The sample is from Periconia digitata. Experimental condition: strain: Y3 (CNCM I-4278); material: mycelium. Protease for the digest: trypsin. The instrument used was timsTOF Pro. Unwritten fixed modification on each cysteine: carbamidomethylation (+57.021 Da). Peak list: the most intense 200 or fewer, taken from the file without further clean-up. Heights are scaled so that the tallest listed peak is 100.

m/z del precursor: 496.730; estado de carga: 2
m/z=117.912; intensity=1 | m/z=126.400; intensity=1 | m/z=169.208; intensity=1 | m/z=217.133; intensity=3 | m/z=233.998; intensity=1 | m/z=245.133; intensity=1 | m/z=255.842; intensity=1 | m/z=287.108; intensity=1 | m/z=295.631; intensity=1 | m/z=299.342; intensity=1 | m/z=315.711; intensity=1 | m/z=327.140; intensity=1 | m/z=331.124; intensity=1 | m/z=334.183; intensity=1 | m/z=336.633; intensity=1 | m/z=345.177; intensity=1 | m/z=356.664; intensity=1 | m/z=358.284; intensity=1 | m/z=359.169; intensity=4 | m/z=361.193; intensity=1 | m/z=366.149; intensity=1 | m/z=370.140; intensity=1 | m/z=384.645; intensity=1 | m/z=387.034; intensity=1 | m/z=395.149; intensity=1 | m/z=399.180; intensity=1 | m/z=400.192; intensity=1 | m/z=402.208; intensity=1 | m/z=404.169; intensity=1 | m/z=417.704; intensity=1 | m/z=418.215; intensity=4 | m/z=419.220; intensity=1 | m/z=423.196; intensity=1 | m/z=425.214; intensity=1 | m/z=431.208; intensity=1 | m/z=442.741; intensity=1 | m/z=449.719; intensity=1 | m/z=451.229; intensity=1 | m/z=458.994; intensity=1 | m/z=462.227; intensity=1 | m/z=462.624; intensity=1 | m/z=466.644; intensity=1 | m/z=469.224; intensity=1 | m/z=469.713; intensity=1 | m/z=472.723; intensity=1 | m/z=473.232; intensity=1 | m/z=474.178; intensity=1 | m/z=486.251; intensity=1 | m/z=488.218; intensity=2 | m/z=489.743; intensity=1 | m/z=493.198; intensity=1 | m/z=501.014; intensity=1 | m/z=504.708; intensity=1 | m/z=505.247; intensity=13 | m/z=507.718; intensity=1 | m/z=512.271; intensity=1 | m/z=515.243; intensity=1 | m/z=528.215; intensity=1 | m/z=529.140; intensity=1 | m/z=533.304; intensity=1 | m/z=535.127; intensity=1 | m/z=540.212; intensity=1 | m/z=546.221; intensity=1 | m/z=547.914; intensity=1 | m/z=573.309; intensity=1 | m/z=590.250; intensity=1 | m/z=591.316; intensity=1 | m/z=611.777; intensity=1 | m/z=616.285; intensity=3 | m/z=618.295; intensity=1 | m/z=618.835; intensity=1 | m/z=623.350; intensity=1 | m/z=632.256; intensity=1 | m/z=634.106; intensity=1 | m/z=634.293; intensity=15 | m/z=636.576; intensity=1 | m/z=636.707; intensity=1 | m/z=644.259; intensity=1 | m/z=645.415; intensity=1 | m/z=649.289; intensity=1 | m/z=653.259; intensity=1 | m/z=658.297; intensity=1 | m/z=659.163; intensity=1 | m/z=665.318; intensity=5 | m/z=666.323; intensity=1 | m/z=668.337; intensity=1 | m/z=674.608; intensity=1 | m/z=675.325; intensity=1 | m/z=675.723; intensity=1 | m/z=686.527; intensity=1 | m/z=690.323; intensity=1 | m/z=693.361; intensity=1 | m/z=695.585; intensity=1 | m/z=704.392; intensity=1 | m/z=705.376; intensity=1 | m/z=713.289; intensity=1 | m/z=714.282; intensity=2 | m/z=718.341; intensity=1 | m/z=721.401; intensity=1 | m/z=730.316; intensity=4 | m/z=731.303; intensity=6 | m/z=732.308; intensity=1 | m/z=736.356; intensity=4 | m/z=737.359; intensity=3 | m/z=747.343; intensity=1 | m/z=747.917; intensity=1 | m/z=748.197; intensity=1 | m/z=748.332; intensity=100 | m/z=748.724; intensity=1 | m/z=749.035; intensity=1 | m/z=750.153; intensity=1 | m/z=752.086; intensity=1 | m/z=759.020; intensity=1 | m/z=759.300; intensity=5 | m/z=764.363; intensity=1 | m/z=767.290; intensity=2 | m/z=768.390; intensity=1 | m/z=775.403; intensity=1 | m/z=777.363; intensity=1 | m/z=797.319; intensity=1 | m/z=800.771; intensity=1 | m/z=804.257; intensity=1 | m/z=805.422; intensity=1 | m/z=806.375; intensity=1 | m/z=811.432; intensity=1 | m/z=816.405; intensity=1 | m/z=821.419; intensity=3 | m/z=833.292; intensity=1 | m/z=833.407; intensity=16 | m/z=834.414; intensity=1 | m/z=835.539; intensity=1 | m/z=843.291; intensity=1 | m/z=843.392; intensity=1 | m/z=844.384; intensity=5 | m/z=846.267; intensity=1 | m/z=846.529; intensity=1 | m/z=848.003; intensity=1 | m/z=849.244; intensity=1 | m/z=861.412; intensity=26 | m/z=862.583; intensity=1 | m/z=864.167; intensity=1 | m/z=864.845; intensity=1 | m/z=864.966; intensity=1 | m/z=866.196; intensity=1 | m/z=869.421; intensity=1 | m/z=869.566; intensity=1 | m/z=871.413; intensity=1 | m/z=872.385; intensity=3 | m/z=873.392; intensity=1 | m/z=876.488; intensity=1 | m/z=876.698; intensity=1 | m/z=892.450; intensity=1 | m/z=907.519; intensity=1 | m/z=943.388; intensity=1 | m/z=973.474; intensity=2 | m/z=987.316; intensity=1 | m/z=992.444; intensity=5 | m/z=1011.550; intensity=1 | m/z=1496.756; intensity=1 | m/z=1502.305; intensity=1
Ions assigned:
a2 217.133
b2 245.133
int. NES 331.124
b3 359.169
y2 361.193
y6-NH3++ 366.149
y3 418.215
y3 iso1 419.220
y7++ 431.208
b4 488.218
y4 505.247
y5-H2O 616.285
b6 632.256
y5 634.293
y6-H2O 730.316
y6-NH3 731.303
y6-NH3 iso1 732.308
y6 748.332
y7-H2O 843.392
y7-NH3 844.384
y7 861.412
Rank 1: MLNESGWR (near certain, 99%)
Mods: none
Theoretical neutral mass: 991.4546 Da
Explained intensity: 64%
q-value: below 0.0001
Species: Periconia digitata
Neutral mass: 991.445 Da
Residues whose order the peaks leave open: W7-R8